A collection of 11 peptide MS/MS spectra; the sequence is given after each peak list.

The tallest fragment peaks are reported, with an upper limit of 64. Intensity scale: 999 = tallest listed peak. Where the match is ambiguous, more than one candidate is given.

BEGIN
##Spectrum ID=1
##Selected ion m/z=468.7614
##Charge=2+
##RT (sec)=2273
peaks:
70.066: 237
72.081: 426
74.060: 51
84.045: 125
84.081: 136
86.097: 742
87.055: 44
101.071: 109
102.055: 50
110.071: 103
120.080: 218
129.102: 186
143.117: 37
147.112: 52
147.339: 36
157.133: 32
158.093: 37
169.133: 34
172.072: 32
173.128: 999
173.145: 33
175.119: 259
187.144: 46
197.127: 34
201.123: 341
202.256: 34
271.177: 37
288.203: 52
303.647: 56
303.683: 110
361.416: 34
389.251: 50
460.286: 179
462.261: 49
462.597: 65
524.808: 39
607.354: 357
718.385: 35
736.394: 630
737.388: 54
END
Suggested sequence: SLEFATLR
Posterior probability: 0.99
Other possibilities: none close
Matched peaks:
  74.060 immonium T
  84.045 immonium E-H2O
  86.097 immonium L/I
  102.055 immonium E
  120.080 immonium F
  158.093 y1-NH3
  173.128 a2
  175.119 y1
  201.123 b2
  271.177 y2-NH3
  288.203 y2
  389.251 y3
  460.286 y4
  607.354 y5
  718.385 y6-H2O
  736.394 y6

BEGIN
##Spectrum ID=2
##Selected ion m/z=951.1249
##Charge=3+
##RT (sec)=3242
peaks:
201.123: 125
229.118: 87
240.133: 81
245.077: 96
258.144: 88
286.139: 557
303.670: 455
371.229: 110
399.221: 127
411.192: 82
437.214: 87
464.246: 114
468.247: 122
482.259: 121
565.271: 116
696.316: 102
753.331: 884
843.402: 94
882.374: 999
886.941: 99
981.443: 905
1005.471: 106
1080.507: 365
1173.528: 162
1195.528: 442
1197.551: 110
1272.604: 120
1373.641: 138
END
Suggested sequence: EGVITVEDGKSLADELDVVEGMQFDR
Posterior probability: 0.90
Other possibilities: none close
Matched peaks:
  201.123 int(TV)
  229.118 int(VE)
  245.077 int(ED)
  258.144 a3
  286.139 b3
  371.229 a4
  399.221 b4
  437.214 y3
  482.259 b5-H2O
  565.271 y4
  696.316 y5
  753.331 y6
  843.402 b8
  882.374 y7
  981.443 y8
  1080.507 y9
  1195.528 y10
  1272.604 b24-H2O(2+)

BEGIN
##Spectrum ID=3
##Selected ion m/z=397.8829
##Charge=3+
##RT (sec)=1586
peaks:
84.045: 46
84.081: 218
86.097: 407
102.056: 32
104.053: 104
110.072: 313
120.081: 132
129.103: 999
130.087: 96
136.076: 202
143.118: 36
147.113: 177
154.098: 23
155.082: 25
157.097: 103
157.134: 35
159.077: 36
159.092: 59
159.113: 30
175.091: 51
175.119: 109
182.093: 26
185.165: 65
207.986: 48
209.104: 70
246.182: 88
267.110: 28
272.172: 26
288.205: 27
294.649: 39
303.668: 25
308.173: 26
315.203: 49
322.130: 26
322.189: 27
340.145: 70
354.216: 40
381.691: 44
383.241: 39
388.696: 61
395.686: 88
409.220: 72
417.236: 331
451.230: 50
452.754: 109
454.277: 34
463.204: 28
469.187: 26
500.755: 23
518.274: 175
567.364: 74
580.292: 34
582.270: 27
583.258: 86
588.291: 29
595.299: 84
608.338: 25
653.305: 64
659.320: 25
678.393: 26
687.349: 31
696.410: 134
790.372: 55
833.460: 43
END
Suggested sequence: GVMAHELAHVK
Posterior probability: 0.99
Other possibilities: none close
Matched peaks:
  84.045 immonium E-H2O
  84.081 immonium K-NH3
  86.097 immonium L/I
  102.056 immonium E
  104.053 immonium M
  110.072 immonium H
  129.103 a2
  130.087 y1-NH3
  147.113 y1
  157.097 b2
  209.104 int(AH)
  246.182 y2
  267.110 int(HE)
  308.173 int(AHV)
  322.189 int(LAH)
  340.145 int(MAH)
  383.241 y3
  417.236 y7(2+)
  451.230 int(AHEL)
  452.754 y8(2+)
  454.277 y4
  469.187 int(MAHE)
  518.274 y9(2+)
  567.364 y5
  678.393 y6-H2O
  696.410 y6
  833.460 y7

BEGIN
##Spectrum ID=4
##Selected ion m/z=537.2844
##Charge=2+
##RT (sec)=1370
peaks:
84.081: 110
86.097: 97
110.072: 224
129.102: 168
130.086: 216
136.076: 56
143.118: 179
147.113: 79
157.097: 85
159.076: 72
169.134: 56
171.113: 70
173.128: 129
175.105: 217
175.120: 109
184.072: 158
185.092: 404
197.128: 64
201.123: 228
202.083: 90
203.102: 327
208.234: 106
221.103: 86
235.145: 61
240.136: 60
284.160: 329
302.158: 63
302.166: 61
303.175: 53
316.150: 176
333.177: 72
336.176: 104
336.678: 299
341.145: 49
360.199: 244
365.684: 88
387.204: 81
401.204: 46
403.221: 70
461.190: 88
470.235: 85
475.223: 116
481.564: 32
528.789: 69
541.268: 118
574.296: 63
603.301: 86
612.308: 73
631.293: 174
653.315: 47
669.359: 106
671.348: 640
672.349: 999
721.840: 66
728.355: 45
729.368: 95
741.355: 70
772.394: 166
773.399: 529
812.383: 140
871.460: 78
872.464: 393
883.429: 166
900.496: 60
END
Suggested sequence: TTVTPVDANR
Posterior probability: 0.99
Other possibilities: none close
Matched peaks:
  175.105 a2
  175.120 y1
  185.092 b2-H2O
  203.102 b2
  284.160 b3-H2O
  302.166 b3
  336.176 y6(2+)
  360.199 y3
  403.221 b4
  475.223 y4
  574.296 y5
  671.348 y6
  772.394 y7
  871.460 y8

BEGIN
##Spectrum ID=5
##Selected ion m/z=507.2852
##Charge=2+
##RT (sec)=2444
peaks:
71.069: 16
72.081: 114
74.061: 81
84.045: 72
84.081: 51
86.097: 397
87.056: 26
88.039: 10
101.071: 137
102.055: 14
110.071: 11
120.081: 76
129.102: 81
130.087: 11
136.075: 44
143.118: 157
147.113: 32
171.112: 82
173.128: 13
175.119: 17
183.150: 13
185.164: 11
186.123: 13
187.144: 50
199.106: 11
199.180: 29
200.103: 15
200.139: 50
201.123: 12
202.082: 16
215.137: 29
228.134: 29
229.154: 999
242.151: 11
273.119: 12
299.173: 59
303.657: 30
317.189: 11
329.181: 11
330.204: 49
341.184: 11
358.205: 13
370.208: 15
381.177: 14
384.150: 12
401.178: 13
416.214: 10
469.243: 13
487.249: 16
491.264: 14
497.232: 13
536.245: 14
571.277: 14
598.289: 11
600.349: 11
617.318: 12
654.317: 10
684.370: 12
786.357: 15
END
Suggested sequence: GLQASNITPL
Posterior probability: 0.99
Other possibilities: none close
Matched peaks:
  74.061 immonium T
  84.045 immonium Q-NH3
  86.097 immonium L/I
  87.056 immonium N
  101.071 immonium Q
  143.118 a2
  171.112 b2
  187.144 int(IT-CO)
  199.106 int(TP)
  200.103 int(QA)
  200.139 int(NI-CO)
  202.082 int(SN)
  215.137 int(IT)
  228.134 int(NI)
  229.154 y2
  242.151 int(LQ)
  273.119 int(ASN)
  299.173 b3
  329.181 int(NIT)
  330.204 y3
  370.208 b4
  401.178 int(QASN)
  416.214 int(SNIT)
  571.277 b6
  684.370 b7

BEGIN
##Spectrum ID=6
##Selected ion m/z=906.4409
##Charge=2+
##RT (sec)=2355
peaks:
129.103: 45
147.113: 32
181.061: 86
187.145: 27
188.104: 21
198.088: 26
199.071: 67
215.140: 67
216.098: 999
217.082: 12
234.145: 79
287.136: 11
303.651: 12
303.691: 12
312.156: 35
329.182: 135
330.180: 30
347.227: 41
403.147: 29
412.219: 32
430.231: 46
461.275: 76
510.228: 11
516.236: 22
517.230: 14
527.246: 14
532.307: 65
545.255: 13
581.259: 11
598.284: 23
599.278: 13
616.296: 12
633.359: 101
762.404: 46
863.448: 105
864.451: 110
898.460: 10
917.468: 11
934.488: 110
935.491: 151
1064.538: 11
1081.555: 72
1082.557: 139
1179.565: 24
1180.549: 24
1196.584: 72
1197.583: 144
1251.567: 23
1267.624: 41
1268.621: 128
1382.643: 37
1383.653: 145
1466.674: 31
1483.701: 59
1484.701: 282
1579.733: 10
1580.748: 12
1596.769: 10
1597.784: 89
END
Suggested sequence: SQITDADFATETANLSK
Posterior probability: 0.99
Other possibilities: none close
Matched peaks:
  129.103 y1-H2O
  147.113 y1
  187.145 int(IT-CO)
  188.104 a2
  198.088 b2-H2O
  199.071 b2-NH3
  215.140 int(IT)
  216.098 b2
  217.082 int(TD)
  234.145 y2
  287.136 int(TAN)
  312.156 b3-NH3
  329.182 b3
  347.227 y3
  403.147 int(TDAD)
  412.219 b4-H2O
  430.231 b4
  461.275 y4
  527.246 b5-H2O
  532.307 y5
  545.255 b5
  598.284 b6-H2O
  599.278 b6-NH3
  616.296 b6
  633.359 y6
  762.404 y7
  863.448 y8
  864.451 y8 iso1
  917.468 y9-NH3
  934.488 y9
  1064.538 y10-NH3
  1081.555 y10
  1179.565 y11-NH3
  1196.584 y11
  1267.624 y12
  1382.643 y13
  1466.674 y14-NH3
  1483.701 y14
  1579.733 y15-NH3
  1580.748 y15-NH3 iso1
  1596.769 y15

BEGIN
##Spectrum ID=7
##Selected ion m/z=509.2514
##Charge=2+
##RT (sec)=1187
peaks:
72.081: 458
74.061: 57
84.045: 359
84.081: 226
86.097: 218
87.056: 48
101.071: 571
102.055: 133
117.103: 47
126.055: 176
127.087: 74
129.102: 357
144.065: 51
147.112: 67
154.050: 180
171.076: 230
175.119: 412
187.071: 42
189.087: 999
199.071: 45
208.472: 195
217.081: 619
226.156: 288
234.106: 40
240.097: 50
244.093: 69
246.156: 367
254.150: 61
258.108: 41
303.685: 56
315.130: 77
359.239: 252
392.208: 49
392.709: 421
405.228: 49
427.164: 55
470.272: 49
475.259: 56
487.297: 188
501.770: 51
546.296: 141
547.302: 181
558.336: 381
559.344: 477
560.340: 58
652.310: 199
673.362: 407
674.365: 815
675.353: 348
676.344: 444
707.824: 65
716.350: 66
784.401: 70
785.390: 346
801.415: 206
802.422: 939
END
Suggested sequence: SEQDAQIAR
Posterior probability: 0.99
Other possibilities: none close
Matched peaks:
  84.045 immonium E-H2O
  86.097 immonium L/I
  101.071 immonium Q
  102.055 immonium E
  175.119 y1
  189.087 a2
  199.071 b2-H2O
  217.081 b2
  246.156 y2
  315.130 int(QDA)
  359.239 y3
  392.208 y7-H2O(2+)
  470.272 y4-NH3
  487.297 y4
  558.336 y5
  673.362 y6
  801.415 y7

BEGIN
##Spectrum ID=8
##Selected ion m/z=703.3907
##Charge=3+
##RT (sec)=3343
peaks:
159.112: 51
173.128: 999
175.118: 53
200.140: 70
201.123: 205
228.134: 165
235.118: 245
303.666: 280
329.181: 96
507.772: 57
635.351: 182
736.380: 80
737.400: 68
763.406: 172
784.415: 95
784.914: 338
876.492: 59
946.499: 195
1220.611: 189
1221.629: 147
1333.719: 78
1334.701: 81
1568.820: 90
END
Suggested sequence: TVQVIPHITNEIQAFIER
Posterior probability: 0.99
Other possibilities: none close
Matched peaks:
  173.128 a2
  175.118 y1
  200.140 int(VQ-CO)
  201.123 b2
  228.134 int(VQ)
  235.118 int(PH)
  329.181 b3
  635.351 y5
  737.400 b13(2+)
  763.406 y6
  784.415 y13(2+)
  876.492 y7
  1220.611 y10
  1333.719 y11

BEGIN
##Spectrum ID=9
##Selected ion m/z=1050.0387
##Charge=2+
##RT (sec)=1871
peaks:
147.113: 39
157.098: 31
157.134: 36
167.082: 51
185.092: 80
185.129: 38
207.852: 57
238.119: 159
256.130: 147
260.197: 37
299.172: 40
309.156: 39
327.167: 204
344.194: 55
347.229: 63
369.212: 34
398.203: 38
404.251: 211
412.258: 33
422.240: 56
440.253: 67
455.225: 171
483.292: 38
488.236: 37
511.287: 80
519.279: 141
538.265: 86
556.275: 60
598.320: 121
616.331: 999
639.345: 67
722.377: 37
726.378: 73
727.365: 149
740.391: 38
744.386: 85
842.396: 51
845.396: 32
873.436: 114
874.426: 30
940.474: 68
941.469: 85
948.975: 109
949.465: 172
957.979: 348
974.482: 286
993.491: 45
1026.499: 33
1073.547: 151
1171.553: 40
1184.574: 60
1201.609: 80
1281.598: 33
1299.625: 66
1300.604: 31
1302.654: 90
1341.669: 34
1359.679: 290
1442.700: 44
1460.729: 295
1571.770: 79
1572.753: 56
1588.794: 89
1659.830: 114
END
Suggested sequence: LAPSAAQTGTQVTEQPDGSLK
Posterior probability: 0.99
Other possibilities: none close
Matched peaks:
  147.113 y1
  157.098 int(PS-CO)
  157.134 a2
  167.082 int(PS-H2O)
  185.092 int(PS)
  185.129 b2
  238.119 int(APS-H2O)
  256.130 int(APS)
  260.197 y2
  327.167 int(APSA)
  347.229 y3
  369.212 b4
  404.251 y4
  412.258 a5
  422.240 b5-H2O
  440.253 b5
  455.225 int(PSAAQ)
  483.292 a6
  511.287 b6
  519.279 y5
  556.275 int(PSAAQT)
  598.320 y6-H2O
  616.331 y6
  639.345 b7
  722.377 b8-H2O
  726.378 y7-H2O
  727.365 y7-NH3
  740.391 b8
  744.386 y7
  873.436 y8
  948.975 y19-H2O(2+)
  949.465 y19-NH3(2+)
  957.979 y19(2+)
  974.482 y9
  993.491 y20(2+)
  1073.547 y10
  1184.574 y11-NH3
  1201.609 y11
  1302.654 y12
  1341.669 y13-H2O
  1359.679 y13
  1442.700 y14-H2O
  1460.729 y14
  1571.770 y15-NH3
  1588.794 y15
  1659.830 y16

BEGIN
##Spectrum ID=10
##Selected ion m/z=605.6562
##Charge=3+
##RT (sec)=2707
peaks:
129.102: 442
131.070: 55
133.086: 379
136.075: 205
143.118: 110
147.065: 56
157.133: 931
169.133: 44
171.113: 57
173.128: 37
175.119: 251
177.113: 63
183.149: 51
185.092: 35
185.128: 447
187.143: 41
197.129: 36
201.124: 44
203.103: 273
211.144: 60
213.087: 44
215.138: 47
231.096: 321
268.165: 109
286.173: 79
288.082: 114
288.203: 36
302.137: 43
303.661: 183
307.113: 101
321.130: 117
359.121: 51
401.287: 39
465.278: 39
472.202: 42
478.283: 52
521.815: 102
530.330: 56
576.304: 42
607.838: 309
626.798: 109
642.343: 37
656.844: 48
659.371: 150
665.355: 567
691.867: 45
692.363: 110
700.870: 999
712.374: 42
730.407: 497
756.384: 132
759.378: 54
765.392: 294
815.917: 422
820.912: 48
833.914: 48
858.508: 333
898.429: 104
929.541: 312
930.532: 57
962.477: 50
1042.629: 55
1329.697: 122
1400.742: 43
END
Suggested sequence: ALTEADGDLAKAEELLR
Posterior probability: 0.99
Other possibilities: none close
Matched peaks:
  157.133 a2
  175.119 y1
  185.128 b2
  187.143 int(LT-CO)
  197.129 int(LT-H2O)
  203.103 int(TE-CO)
  213.087 int(TE-H2O)
  215.138 int(LT)
  231.096 int(TE)
  268.165 b3-H2O
  286.173 b3
  288.082 int(DGD)
  288.203 y2
  302.137 int(TEA)
  359.121 int(ADGD)
  401.287 y3
  465.278 y8(2+)
  521.815 y9(2+)
  530.330 y4
  607.838 y11(2+)
  642.343 y5-NH3
  656.844 y12-NH3(2+)
  659.371 y5
  665.355 y12(2+)
  691.867 y13-H2O(2+)
  692.363 y13-NH3(2+)
  700.870 y13(2+)
  730.407 y6
  756.384 y14-H2O(2+)
  765.392 y14(2+)
  815.917 y15(2+)
  820.912 b16(2+)
  858.508 y7
  929.541 y8
  1042.629 y9
  1329.697 y12
  1400.742 y13

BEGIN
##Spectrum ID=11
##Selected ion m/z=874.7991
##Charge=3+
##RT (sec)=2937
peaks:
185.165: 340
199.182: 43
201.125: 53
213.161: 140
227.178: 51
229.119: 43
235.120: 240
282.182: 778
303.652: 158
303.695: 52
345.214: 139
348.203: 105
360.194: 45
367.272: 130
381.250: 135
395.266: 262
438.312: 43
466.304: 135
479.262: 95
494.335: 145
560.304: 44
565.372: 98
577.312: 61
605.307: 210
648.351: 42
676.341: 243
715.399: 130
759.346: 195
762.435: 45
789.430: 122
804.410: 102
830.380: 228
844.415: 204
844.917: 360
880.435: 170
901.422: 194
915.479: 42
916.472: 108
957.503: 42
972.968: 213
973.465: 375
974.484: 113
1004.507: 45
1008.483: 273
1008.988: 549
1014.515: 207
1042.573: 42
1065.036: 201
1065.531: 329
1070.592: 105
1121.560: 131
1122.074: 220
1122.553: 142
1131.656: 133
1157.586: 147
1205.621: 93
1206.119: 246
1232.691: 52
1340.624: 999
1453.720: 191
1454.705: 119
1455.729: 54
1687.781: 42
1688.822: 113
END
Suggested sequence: VLPALLAGEAPHLPNDLSAGSYFGGR
Posterior probability: 0.90
Other possibilities: none close
Matched peaks:
  185.165 a2
  213.161 b2
  282.182 int(LPA)
  348.203 int(PHL)
  381.250 b4
  395.266 int(LPAL)
  466.304 int(PALLA)
  494.335 b5
  844.415 y16(2+)
  844.917 y16(2+) iso1
  901.422 y9
  972.968 y19(2+)
  973.465 y19(2+) iso1
  1008.483 y20(2+)
  1008.988 y20(2+) iso1
  1014.515 y10
  1065.036 y21(2+)
  1065.531 y21(2+) iso1
  1121.560 y22(2+)
  1205.621 y24(2+)
  1206.119 y24(2+) iso1
  1340.624 y13
  1453.720 y14

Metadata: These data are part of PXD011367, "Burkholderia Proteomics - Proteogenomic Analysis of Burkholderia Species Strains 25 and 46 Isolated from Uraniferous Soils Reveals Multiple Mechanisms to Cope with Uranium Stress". Organism: Burkholderia sp. H5.7(2011). Conditions of this sample: strain: SRS-46; genome: SAMN08567954; material: cells; treatment: uranyl nitrate; dose: 1000 µM uranium; time: 1 day; medium: 4 M medium with 0.04% yeast extract. enzyme=trypsin. Recorded on Q Exactive.